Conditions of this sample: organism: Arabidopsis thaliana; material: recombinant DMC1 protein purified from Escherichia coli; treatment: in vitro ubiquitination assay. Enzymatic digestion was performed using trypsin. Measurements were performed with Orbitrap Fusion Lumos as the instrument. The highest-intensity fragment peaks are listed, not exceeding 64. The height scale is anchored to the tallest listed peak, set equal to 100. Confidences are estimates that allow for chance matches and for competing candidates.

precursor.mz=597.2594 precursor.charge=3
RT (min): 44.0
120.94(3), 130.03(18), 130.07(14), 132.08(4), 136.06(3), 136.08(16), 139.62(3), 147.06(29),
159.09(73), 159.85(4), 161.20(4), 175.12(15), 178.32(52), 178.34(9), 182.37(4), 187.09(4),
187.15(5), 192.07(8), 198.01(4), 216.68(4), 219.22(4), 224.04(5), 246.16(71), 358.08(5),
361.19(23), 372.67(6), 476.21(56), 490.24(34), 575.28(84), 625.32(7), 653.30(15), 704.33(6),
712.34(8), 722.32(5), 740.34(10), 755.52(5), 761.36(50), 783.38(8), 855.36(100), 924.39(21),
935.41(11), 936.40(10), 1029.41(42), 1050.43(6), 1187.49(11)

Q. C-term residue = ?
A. Arginine (R).

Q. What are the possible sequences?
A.
1. RGFEYSDC[+71.0371]WVDDAR 0.99

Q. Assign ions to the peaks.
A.
y1: 175.12
y2: 246.16
y3: 361.19
y4: 476.21
y5: 575.28
y6: 761.36
y7: 935.41
y8: 1050.43
b4: 490.24
b5: 653.30
b6: 740.34
b7: 855.36
b8: 1029.41
b6-H2O: 722.32
a6: 712.34
imm. Y: 136.08
imm. W: 159.09

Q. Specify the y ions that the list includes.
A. y1, y2, y3, y4, y5, y6, y7 and y8.